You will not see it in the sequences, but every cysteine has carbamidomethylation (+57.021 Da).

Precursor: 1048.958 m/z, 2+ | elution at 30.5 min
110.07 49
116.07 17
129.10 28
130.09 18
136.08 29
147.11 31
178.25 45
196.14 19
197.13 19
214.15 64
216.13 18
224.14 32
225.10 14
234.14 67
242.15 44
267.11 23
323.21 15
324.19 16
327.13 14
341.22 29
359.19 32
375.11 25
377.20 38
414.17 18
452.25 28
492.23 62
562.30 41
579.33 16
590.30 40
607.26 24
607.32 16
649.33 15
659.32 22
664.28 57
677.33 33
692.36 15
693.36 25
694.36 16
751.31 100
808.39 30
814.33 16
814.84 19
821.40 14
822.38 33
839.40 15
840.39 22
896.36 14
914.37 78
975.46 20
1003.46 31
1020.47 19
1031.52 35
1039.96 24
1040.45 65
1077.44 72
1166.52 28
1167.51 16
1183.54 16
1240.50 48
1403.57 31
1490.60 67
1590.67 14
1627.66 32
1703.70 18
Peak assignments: {"110.07": "immonium H", "129.10": "y1-18", "130.09": "y1-17", "136.08": "immonium Y", "147.11": "y1", "214.15": "a2", "216.13": "y2-18", "224.14": "b2-18", "225.10": "int HS", "234.14": "y2", "242.15": "b2", "267.11": "int EH", "323.21": "b3-18", "324.19": "b3-17", "327.13": "int YY", "341.22": "b3", "359.19": "y3-18", "375.11": "int SGDD", "377.20": "y3", "414.17": "int SYY", "452.25": "b4-18", "492.23": "y4", "579.33": "a5", "590.30": "b5-17", "607.26": "y5", "607.32": "b5", "664.28": "y6", "677.33": "b6-17", "694.36": "b6", "751.31": "y7", "814.33": "y13^2", "814.84": "y13^2 isotope", "839.40": "b7-18", "840.39": "b7-17", "896.36": "y8-18", "914.37": "y8", "1003.46": "b8-17", "1020.47": "b8", "1039.96": "p-18^2", "1040.45": "p-17^2", "1077.44": "y9", "1166.52": "b9-17", "1183.54": "b9", "1240.50": "y10", "1403.57": "y11", "1490.60": "y12", "1627.66": "y13", "1703.70": "b14-17"}
Top candidate: QLVEHSYYYYSGDDE(me)SK
Assignment confidence: 90%
Not ruled out: none close
Modifications: methylation on E15 | Share of listed intensity explained: 81% | Cleavages seen: 15 of 16 | Organism: Prevotella intermedia | Observed mass: 2095.901 Da | Stretches of unproven order: Q1-L2

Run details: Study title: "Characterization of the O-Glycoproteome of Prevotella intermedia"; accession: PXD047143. In terms of species, the sample is from Prevotella intermedia ATCC 25611 = DSM 20706. Enzyme used for proteolysis: trypsin. Run on Orbitrap Fusion Lumos.